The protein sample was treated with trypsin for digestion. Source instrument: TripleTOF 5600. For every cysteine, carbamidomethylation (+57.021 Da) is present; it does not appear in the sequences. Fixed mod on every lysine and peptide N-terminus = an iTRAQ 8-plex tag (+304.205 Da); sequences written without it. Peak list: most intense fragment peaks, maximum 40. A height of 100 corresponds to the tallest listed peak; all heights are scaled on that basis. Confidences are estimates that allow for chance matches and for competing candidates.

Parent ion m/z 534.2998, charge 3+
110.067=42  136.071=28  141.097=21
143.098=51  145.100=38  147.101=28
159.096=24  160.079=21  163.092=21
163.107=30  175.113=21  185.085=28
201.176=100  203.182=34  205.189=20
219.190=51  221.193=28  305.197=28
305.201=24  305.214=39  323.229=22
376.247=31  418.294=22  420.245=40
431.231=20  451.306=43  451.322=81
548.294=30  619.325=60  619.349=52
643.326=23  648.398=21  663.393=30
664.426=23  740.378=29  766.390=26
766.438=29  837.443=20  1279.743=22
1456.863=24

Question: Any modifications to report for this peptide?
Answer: Negative.

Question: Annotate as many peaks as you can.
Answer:
mz,ion
451.322,y1
663.393,y3
420.245,b1
548.294,b2
619.325,b3
766.390,b4
837.443,b5

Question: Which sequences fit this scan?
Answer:
- DQAFATPDK, probability 99%

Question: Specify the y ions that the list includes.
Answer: y1 and y3.

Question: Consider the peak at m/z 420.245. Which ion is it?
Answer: The identity of the m/z 420.245 peak is b1: the first residue (D), charge 1+.